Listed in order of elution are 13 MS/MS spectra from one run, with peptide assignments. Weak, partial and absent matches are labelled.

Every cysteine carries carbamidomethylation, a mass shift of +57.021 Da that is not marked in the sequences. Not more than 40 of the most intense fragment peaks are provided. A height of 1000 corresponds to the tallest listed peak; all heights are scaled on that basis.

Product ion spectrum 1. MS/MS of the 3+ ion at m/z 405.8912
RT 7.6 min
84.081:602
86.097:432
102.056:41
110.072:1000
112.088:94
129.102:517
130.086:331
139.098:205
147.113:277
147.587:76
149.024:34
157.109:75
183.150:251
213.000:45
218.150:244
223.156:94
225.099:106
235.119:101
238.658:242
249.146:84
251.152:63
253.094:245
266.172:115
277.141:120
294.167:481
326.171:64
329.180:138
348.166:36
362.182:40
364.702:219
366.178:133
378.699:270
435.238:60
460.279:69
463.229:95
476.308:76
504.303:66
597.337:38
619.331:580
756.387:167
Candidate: KLAEIDQAEAK - 75%
Peak annotations: {"imm(K-17)": 84.081, "imm(L/I)": 86.097, "imm(E)": 102.056, "y1-18": 129.102, "y1-17": 130.086, "y1": 147.113, "y2": 218.150, "y3-18": 329.180, "y7-18^2": 378.699, "b8^2": 435.238, "y7-18": 756.387}

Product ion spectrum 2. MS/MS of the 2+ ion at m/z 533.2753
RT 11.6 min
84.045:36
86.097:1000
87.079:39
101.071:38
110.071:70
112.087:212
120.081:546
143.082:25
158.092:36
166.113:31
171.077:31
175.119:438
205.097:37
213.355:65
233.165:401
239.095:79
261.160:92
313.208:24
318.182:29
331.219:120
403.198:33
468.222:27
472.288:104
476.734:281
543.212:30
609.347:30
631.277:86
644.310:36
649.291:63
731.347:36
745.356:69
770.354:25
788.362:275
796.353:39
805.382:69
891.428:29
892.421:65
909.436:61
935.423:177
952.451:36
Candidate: IFGSSNERR - 75%
Peak annotations: {"imm(E-18)": 84.045, "imm(L/I)": 86.097, "imm(R-17)": 112.087, "imm(F)": 120.081, "y1-17": 158.092, "y1": 175.119, "internal FG": 205.097, "a2": 233.165, "b2": 261.160, "y2-18": 313.208, "b3": 318.182, "y2": 331.219, "y7^2": 403.198, "y8-17^2": 468.222, "y8^2": 476.734, "y5-17": 644.310, "y6-17": 731.347, "y7-17": 788.362, "y7": 805.382, "b8": 891.428, "y8-17": 935.423, "y8": 952.451}

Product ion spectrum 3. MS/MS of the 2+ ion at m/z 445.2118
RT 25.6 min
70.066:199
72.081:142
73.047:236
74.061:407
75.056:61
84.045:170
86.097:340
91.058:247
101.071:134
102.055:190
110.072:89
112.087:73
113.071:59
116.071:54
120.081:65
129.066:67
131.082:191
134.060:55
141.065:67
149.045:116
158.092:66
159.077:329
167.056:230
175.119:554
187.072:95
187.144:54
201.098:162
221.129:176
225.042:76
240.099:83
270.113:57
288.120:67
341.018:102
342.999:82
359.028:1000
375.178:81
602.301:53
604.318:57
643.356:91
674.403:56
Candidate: none found

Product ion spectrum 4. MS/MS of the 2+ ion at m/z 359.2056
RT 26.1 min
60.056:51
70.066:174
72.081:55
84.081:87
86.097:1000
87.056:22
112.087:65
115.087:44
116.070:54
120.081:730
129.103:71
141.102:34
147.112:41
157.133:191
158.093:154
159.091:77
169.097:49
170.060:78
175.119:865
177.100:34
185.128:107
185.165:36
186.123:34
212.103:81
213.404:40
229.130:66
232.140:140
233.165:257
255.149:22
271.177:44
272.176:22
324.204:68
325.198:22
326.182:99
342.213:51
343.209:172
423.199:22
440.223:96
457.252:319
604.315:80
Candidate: unassigned

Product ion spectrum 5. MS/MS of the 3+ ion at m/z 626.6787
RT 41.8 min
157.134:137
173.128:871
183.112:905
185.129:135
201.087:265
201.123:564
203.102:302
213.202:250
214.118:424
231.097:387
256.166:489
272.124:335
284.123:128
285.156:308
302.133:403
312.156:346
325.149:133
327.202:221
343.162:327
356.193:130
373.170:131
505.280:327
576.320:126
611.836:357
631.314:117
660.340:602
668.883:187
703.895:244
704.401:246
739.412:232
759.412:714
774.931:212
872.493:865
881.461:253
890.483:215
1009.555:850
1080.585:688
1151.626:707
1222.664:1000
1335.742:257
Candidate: unassigned

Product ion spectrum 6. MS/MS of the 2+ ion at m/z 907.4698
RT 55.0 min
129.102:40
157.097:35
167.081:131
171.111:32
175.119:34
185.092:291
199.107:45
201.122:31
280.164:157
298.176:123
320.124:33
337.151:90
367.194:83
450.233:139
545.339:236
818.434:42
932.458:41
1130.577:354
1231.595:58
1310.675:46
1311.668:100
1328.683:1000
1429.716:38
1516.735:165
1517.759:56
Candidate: unidentified

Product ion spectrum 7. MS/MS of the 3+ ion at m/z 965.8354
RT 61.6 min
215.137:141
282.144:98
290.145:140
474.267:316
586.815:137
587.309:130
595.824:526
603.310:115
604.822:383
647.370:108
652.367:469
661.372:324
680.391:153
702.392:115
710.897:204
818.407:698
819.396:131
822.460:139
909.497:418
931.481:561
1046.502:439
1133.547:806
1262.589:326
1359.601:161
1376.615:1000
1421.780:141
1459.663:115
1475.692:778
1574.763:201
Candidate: no confident match

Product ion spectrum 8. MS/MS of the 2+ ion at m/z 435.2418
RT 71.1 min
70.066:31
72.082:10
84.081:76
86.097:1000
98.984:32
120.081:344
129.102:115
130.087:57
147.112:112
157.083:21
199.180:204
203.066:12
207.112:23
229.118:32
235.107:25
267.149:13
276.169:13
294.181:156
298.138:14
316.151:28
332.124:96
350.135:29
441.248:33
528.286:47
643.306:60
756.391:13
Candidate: LLDSFFK - 95%; or LLDAYFK - 5%
Chemical formula: C43H64N8O11
Explained intensity: 96%
Bond coverage: 6 of 6
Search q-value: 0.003
Peak annotations, taking the likeliest candidate: {"imm(K-17)": 84.081, "imm(L/I)": 86.097, "imm(F)": 120.081, "y1-18": 129.102, "y1-17": 130.087, "y1": 147.112, "a2": 199.180, "internal DS": 203.066, "internal SF-28": 207.112, "internal LD": 229.118, "internal SF": 235.107, "y2-18": 276.169, "y2": 294.181, "internal LDS-18": 298.138, "internal LDS": 316.151, "internal DSF-18": 332.124, "internal DSF": 350.135, "y3": 441.248, "y4": 528.286, "y5": 643.306, "y6": 756.391}

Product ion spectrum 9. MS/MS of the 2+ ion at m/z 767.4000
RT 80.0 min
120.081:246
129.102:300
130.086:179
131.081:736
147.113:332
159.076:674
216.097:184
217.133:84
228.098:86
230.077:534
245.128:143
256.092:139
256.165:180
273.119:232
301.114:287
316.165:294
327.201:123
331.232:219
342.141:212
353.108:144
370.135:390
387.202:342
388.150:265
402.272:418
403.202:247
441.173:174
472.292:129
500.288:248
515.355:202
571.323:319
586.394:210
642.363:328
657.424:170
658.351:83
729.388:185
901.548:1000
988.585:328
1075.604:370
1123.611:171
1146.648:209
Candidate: no peptide assigned

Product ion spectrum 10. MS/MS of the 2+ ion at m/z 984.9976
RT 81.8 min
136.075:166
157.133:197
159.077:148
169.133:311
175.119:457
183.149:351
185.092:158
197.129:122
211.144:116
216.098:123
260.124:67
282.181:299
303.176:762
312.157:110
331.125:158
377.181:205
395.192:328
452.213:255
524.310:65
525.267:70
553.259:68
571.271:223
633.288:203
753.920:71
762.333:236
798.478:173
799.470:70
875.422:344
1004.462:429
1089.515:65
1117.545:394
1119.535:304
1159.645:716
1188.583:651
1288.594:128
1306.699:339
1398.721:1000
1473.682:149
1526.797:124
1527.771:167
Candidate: no peptide assigned

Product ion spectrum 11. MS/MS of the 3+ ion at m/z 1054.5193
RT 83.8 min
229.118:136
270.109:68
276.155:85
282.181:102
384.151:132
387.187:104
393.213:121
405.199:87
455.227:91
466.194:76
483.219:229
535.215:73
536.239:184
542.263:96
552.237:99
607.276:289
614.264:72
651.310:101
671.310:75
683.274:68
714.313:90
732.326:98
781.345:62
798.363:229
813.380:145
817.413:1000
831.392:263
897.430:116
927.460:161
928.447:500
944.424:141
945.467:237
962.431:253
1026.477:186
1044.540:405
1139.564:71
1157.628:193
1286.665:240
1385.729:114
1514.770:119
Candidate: none found

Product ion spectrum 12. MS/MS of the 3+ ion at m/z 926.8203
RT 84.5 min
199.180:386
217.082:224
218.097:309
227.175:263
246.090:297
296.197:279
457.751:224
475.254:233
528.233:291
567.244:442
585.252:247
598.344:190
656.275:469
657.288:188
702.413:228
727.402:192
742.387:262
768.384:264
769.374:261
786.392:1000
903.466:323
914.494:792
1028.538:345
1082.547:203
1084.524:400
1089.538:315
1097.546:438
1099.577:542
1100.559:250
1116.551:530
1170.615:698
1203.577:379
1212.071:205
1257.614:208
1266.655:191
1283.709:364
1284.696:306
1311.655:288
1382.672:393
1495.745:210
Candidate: not identified

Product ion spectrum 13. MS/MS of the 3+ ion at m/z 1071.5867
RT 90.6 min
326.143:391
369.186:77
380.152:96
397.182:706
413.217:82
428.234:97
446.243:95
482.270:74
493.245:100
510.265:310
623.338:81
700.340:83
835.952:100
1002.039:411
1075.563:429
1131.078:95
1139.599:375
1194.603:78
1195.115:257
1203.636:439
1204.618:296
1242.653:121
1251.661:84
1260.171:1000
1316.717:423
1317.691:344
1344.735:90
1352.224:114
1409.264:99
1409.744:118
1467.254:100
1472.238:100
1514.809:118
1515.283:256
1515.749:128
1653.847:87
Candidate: none found

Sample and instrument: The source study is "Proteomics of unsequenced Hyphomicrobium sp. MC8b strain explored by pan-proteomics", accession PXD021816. The sample was obtained from Hyphomicrobium sp. MC8b. Experimental condition: strain: MC8b; material: cells; medium: mineral minimal medium; time: exponential phase; genome: PRJEB40967. The sample was digested using trypsin. Measurements were performed with Q Exactive HF as the instrument.